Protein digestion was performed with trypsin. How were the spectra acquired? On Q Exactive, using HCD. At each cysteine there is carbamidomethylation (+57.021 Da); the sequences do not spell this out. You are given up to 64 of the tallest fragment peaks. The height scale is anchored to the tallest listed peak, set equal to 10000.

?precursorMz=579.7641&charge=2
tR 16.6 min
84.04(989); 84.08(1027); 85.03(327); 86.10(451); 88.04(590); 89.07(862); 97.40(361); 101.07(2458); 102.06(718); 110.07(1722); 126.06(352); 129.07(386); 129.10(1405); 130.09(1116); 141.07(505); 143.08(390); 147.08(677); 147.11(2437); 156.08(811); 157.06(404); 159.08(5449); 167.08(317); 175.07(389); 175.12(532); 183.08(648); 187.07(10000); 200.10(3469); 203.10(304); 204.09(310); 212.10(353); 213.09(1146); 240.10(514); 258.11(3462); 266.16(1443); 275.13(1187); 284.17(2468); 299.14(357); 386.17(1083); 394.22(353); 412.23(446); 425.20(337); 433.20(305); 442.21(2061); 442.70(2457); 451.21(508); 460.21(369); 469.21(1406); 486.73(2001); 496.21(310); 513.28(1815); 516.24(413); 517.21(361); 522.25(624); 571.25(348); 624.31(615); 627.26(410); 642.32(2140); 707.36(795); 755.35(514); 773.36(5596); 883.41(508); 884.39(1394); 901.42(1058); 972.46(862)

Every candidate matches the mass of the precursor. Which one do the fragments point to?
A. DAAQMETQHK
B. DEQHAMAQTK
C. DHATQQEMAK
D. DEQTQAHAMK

Choice A (DAAQMETQHK). Matching b and y ions: 15 for A, 2 for B, 2 for C and 2 for D.

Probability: 0.99
What each peak is: y1 = 147.11, y2 = 284.17, y3 = 412.23, y4 = 513.28, y5 = 642.32, y6 = 773.36, y7 = 901.42, y7²⁺ = 451.21, y8 = 972.46, y8²⁺ = 486.73, y9²⁺ = 522.25, b2 = 187.07, b3 = 258.11, b4 = 386.17, b5 = 517.21, y1-H2O = 129.10, y1-NH3 = 130.09, y2-H2O = 266.16, y3-H2O = 394.22, y5-H2O = 624.31, y6-H2O = 755.35, y7-H2O = 883.41, y7-NH3 = 884.39, y7-H2O²⁺ = 442.21, y7-NH3²⁺ = 442.70, b3-H2O = 240.10, a1 = 88.04, a2 = 159.08, precursor-NH3²⁺ = 571.25, int AA = 143.08, int AQ = 200.10, int ETQH = 496.21, immonium E-H2O = 84.04, immonium K-NH3 = 84.08, immonium Q = 101.07, immonium E = 102.06, immonium H = 110.07